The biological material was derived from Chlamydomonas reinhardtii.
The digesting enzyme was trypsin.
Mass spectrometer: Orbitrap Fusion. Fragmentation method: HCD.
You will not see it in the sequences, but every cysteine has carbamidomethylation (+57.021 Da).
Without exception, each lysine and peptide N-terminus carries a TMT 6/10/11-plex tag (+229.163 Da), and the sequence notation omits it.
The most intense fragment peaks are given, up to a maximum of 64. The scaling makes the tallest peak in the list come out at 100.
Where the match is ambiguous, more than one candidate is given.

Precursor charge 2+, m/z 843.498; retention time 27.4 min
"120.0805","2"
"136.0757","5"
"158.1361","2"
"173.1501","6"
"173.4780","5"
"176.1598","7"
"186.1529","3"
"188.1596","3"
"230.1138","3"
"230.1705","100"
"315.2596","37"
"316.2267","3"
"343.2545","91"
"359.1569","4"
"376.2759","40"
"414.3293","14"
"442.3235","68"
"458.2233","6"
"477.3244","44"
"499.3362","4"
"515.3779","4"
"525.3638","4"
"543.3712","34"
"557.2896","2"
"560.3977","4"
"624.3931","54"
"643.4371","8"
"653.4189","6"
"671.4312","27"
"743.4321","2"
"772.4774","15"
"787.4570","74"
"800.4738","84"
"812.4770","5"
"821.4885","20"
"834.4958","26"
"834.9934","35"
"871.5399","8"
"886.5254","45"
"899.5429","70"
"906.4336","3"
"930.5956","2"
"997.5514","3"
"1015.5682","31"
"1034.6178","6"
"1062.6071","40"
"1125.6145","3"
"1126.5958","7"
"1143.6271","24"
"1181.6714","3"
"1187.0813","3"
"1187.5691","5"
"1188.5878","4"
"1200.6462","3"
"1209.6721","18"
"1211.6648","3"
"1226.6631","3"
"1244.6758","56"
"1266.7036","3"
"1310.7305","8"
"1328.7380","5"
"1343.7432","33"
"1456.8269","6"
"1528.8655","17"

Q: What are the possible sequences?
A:
1. LVTQEVYFTK 99%

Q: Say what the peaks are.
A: 376.2759 is y1+, 477.3244 is y2+, 624.3931 is y3+, 787.4570 is y4+, 886.5254 is y5+, 1015.5682 is y6+, 1143.6271 is y7+, 1244.6758 is y8+, 1343.7432 is y9+, 343.2545 is b1+, 442.3235 is b2+, 543.3712 is b3+, 671.4312 is b4+, 800.4738 is b5+, 899.5429 is b6+, 1062.6071 is b7+, 1209.6721 is b8+, 1310.7305 is b9+, 997.5514 is y6-H2O+, 1125.6145 is y7-H2O+, 1126.5958 is y7-NH3+, 1226.6631 is y8-H2O+, 525.3638 is b3-H2O+, 653.4189 is b4-H2O+, 315.2596 is a1+, 414.3293 is a2+, 515.3779 is a3+, 643.4371 is a4+, 772.4774 is a5+, 1181.6714 is a8+, 834.4958 is precursor-H2O++, 834.9934 is precursor-NH3++, 230.1138 is int TQ, 359.1569 is int TQE, 458.2233 is int VTQE, 120.0805 is Imm-F, 136.0757 is Imm-Y, 230.1705 is intact tag

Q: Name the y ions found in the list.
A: y1, y2, y3, y4, y5, y6, y7, y8 and y9.

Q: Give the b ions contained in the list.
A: b1, b2, b3, b4, b5, b6, b7, b8 and b9.

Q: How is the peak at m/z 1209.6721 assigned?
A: Assignment for m/z 1209.6721: b8+, i.e. the first 8 residues (LVTQEVYF), charge 1+.